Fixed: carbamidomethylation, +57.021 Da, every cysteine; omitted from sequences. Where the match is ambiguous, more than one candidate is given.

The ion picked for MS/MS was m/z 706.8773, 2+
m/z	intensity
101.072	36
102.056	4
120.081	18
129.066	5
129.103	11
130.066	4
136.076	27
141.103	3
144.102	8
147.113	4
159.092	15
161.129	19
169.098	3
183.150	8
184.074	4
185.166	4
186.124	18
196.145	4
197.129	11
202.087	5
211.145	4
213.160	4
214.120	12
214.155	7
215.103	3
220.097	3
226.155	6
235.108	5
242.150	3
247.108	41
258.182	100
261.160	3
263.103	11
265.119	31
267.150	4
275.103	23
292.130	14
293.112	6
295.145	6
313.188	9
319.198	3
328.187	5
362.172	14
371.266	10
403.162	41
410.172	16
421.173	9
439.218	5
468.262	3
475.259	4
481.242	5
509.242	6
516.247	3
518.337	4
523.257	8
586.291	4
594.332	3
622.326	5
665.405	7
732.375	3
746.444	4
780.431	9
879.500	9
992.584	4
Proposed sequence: unknown

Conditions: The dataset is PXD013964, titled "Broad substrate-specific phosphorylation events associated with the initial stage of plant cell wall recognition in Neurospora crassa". Sample: Neurospora crassa. Conditions of this sample: strain: FGSC 2489; genotype: wild type; medium: Vogel's salts, pre-grown on 2% sucrose; treatment: cellobiose; dose: 0.5%; time: 2 minute. The protein sample was treated with trypsin for digestion. The data come from Q Exactive.